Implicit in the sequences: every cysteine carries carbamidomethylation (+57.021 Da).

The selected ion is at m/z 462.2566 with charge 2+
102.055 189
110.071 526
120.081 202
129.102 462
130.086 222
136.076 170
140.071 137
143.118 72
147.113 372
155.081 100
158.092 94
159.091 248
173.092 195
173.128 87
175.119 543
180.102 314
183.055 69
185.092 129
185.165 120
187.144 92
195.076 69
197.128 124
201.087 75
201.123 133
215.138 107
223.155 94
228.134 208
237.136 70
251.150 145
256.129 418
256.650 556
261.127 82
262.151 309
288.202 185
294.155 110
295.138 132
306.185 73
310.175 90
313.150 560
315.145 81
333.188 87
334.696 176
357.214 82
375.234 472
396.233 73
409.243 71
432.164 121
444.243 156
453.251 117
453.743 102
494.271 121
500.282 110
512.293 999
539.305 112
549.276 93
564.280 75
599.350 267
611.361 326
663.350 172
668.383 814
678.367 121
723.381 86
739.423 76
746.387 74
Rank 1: [Formyl]-NLGVHISR (probable)
Formula: C39H66N14O12 | Precursor error: +0.2 ppm | Bond coverage: 6 of 7 | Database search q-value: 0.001 | Precursor neutral mass: 922.499 Da | Residues whose order the peaks leave open: N1-L2
Fragment ions:
y4: 512.293
y6: 668.383
b3: 313.150
y4++: 256.650
y1: 175.119
Imm-H: 110.071
y3: 375.234
b2: 256.129
y5: 611.361
y2: 262.151
a2: 228.134
y6++: 334.696
int(HI): 251.150
int(IS): 201.123
b3-H2O: 295.138
parent-H2O++: 453.251
int(GVH): 294.155
parent-NH3++: 453.743
int(HI-CO): 223.155
y1-NH3: 158.092
b5: 549.276
int(IS-CO): 173.128
y5++: 306.185
int(VH): 237.136

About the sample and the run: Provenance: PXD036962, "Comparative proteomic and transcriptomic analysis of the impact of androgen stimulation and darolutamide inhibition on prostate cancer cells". Derived from Homo sapiens. Conditions of this sample: strain: VCaP; material: prostate cancer cell line. Digestion was done with trypsin. Precursors were fragmented using HCD; instrument: Q Exactive Plus.